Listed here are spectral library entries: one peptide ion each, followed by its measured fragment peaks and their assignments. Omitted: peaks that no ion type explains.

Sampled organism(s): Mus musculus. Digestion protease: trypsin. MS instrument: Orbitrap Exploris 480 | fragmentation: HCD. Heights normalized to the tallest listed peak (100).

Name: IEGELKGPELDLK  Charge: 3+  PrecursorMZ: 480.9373
(129.102 100) = y(1)-H2O
(130.086 15) = y(1)-NH3
(147.113 51) = y(1)
(215.139 92) = a(2)
(242.187 23) = y(2)-H2O
(243.134 50) = b(2)
(260.197 74) = y(2)
(316.115 24) = EGE internal
(450.268 18) = y(8)(2+)
(599.839 71) = y(11)(2+)
(655.354 26) = y(12)-H2O(2+)
(664.360 68) = y(12)(2+)
(714.406 15) = y(6)
(771.425 92) = y(7)
(899.515 26) = y(8)
Reliability: very strong

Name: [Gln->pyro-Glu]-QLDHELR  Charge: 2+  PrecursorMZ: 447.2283
(110.071 63) = imm H
(112.087 6) = imm R-NH3
(158.093 12) = y(1)-NH3
(175.119 52) = y(1)
(197.128 33) = a(2)
(225.098 10) = DH-CO internal
(225.124 16) = b(2)
(253.094 6) = DH internal
(277.656 100) = y(4)(2+)
(288.203 64) = y(2)
(326.164 10) = y(5)-H2O(2+)
(335.168 45) = y(5)(2+)
(391.712 6) = y(6)(2+)
(399.236 7) = y(3)-H2O
(417.246 79) = y(3)
(438.222 62) = parent-H2O(2+)
(449.215 42) = a(4)
(477.208 32) = b(4)
(554.305 37) = y(4)
(578.255 13) = a(5)
(606.251 46) = b(5)
(669.327 22) = y(5)
(691.338 8) = a(6)
(719.338 11) = b(6)
Reliability: very strong